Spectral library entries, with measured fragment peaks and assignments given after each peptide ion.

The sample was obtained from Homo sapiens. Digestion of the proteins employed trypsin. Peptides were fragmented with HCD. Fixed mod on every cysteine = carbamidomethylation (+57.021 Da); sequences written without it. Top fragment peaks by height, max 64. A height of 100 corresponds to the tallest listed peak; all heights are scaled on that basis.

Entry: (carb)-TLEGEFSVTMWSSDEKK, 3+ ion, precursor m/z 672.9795
145.061|42[b1] 147.112|42[y1] 159.092|14[imm W] 178.562|9 186.089|11
187.071|11[EG internal] 187.144|100 195.089|13 199.180|47 201.086|11
215.139|69[LE-CO internal] 221.130|13 227.175|17 240.134|63[b2-H2O] 243.134|43[LE internal]
258.143|15[b2] 316.112|12[EGE internal] 325.162|11 416.240|18 502.235|17
530.234|21 561.303|20 586.771|12 588.347|11 589.349|12
602.323|50 606.308|19[y5] 625.296|15 650.804|11 682.322|12
693.342|39[y6] 701.427|38 722.845|42[y12++] 723.346|54[y12++ isotope] 729.464|12
757.346|15 791.871|14 795.087|13 815.878|48[y14++] 841.406|40
871.400|19[y15-H2O++] 871.882|16[y15-NH3++] 879.422|63[y7] 880.403|67[y15++] 901.541|19
902.561|13 908.907|14 936.922|13[y16++] 968.478|21 1010.459|41[y8]
1111.501|92[y9] 1168.041|12 1297.595|20[y11] 1444.640|14 1598.416|12
Reliability: 0.99

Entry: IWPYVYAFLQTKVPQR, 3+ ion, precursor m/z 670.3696
113.107|10 120.081|7[imm F] 129.102|6 130.086|3 132.080|10
136.075|22[imm Y] 141.102|100 141.111|6 159.091|24[imm W] 175.119|7[y1]
187.086|35 201.122|6 227.153|7 233.128|75[PY-CO internal] 235.142|11[YV-CO internal]
240.134|6 250.985|5 261.122|66[PY internal] 263.138|7[YV internal] 272.174|55[a2]
300.169|35[b2] 341.182|6 343.014|6 355.069|10 359.025|10
359.191|7 360.027|20 360.191|39[PYV internal] 361.024|35 363.024|5
400.228|92[y3] 435.214|6 483.739|26 495.262|6 499.295|36[y4]
509.939|6 523.258|7 544.215|7 559.319|7 570.646|6[y14+++]
623.820|6 627.391|10[y5] 675.878|18[y11++] 676.380|21[y11++ isotope] 725.410|23[y12++]
728.439|33[y6] 741.357|9[PYVYAF internal] 768.426|29 800.401|7 806.469|6
855.469|23[y14++] 855.969|33[y14++ isotope] 856.487|44[y7] 899.766|6 966.472|22
969.582|20[y8] 970.569|7 1116.638|26[y9] 1116.866|7 1117.656|20
1187.680|20[y10] 1350.741|11[y11] 1390.374|7 1923.350|8
Reliability: 0.99

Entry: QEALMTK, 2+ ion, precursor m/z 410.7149
120.081|1 129.066|5 129.094|2 129.103|36[y1-H2O] 130.050|1
130.086|25[y1-NH3] 147.113|41[y1] 157.133|8[AL-CO internal] 160.079|2 167.081|2
175.119|2 185.128|6[AL internal] 185.165|5 195.077|18 201.087|1[EA internal]
205.101|1[MT-CO internal] 212.103|12 212.138|2 213.087|14 213.124|7
223.072|2 230.114|7[a2] 230.150|19[y2-H2O] 233.096|5[MT internal] 240.098|15[b2-H2O]
241.082|26[b2-NH3] 248.161|67[y2] 258.108|6[b2] 258.145|1 271.147|1
277.985|5 284.125|7 295.012|84 305.991|39 311.136|11[b3-H2O]
312.119|25[b3-NH3] 327.077|11 329.144|1[b3] 335.007|6 337.022|15
343.179|2 352.032|2 361.190|10[y3-H2O] 369.125|18 379.201|100[y3]
381.197|2 396.222|5 397.209|21 401.710|24[parent-H2O++] 417.214|3[ALMT internal]
424.220|31[b4-H2O] 425.203|24[b4-NH3] 474.276|2[y4-H2O] 492.285|35[y4] 527.266|6
545.309|3[y5-H2O] 555.260|21[b5-H2O] 563.323|67[y5] 612.291|5 638.298|13
656.312|5[b6-H2O] 674.330|3 692.367|6[y6] 803.396|2
Reliability: 0.99

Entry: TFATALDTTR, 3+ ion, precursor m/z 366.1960
110.061|1 120.082|14[imm F] 127.087|2 145.098|12[AT-CO internal] 155.083|8[AT-H2O internal]
157.135|4[AL-CO internal] 158.095|2[y1-NH3] 173.094|11[AT internal] 175.120|12[y1] 176.108|3
177.103|2 185.130|1[AL internal] 191.119|3[FA-CO internal] 194.105|2 199.182|48
214.618|1 216.100|2 219.114|3[FA internal] 221.130|53[a2] 226.120|9[ATA-H2O internal]
227.177|18 229.156|5 237.621|2[y4-H2O++] 238.636|4 244.131|2[ATA internal]
249.125|12[b2] 256.131|3 275.141|2 276.169|4[y2] 286.153|2
287.163|3 294.162|5[y5-H2O++] 301.160|3 302.152|9[b3-H2O] 320.163|6[b3]
359.208|4[y3-H2O] 373.187|4 377.216|5[y3] 385.190|4 387.200|3
390.212|23 403.200|9[b4-H2O] 406.719|3 421.213|3[b4] 428.229|1
429.219|2 430.213|2 456.226|6 457.206|4 474.235|88[b5-H2O]
476.267|5 485.287|2 486.276|3 492.246|11[b5] 503.297|100
504.253|9 587.319|30[b6-H2O] 605.333|1[b6] 616.383|23 658.357|27[y6-H2O]
759.406|6[y7-H2O]
Reliability: 0.99